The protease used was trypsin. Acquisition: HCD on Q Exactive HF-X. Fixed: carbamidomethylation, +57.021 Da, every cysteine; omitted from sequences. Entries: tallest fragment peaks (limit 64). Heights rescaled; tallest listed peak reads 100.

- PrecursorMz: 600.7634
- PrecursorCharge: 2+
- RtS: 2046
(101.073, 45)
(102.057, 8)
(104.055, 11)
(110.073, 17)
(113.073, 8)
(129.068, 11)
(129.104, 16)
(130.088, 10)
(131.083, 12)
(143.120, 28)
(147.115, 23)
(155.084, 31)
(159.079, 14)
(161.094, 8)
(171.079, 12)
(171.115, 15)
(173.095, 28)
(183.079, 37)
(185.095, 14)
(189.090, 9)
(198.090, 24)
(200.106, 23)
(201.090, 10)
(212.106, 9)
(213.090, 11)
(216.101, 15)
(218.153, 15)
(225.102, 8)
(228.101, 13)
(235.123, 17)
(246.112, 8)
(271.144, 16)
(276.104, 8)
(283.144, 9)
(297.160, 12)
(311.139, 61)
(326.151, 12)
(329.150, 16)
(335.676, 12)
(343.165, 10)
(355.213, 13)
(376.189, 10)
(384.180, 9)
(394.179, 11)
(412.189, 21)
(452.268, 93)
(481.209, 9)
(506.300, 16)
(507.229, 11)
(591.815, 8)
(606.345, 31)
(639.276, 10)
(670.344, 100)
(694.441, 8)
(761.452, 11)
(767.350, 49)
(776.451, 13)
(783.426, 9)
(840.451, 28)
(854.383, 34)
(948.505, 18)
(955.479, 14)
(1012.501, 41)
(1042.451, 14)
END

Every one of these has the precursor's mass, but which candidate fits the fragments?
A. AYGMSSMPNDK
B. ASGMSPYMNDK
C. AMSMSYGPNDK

Answer: B
Matched b and y ions per candidate: 2 for A, 9 for B and 2 for C.

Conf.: near certain, 99%
Explained peaks: y6 767.350, y7 854.383, b3-H2O 198.090, y1 147.115, y1-H2O 129.104, b3 216.101, b2 159.079, y9 1042.451, a2 131.083, y4 507.229, immonium M 104.055, y3 376.189, y1-NH3 130.088, y6 2+ 384.180